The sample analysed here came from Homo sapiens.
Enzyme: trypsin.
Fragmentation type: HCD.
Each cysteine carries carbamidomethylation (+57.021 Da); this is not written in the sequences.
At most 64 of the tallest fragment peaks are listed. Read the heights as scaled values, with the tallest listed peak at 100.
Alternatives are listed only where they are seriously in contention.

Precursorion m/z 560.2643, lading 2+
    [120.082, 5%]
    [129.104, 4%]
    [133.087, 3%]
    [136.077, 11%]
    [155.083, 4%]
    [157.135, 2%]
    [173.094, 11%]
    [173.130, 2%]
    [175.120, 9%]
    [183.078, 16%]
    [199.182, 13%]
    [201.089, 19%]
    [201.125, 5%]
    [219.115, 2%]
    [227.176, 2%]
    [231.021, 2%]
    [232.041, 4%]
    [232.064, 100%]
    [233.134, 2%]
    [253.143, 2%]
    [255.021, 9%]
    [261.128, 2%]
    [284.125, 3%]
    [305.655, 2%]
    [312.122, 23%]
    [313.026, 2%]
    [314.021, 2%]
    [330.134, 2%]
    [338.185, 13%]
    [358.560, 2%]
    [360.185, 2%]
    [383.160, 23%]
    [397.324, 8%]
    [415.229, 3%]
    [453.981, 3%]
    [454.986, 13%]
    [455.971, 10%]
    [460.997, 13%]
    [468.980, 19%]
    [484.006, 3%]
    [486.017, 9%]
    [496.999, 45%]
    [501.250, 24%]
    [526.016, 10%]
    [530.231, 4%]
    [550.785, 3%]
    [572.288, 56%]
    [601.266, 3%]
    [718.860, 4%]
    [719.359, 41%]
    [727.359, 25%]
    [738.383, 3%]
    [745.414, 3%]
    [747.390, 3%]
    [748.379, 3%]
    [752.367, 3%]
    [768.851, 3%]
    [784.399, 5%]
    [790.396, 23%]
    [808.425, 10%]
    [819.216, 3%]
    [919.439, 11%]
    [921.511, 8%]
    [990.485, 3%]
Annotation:
175.12  y1 +R
338.19  y2 +Y
501.25  y3 +Y
572.29  y4 +A
719.36  y5 +F
360.19  y5²⁺
790.40  y6 +A
919.44  y7 +E
990.49  y8 +A
201.09  b2 +EA
330.13  b3 +E
183.08  b2-H2O
312.12  b3-H2O
383.16  b4-H2O
530.23  b5-H2O
601.27  b6-H2O
173.09  a2
219.12  internal AF
120.08  immonium F
136.08  immonium Y
Best hit: EAEAFAYYR
Confidence in the match: 99%
Could also be: none
PTMs: none
Calculated mass: 1118.5033 Da
Mass error: +9.6 ppm
Explained intensity: 44%
Species: Homo sapiens
Observed mass: 1118.514 Da
Residues whose order the peaks leave open: none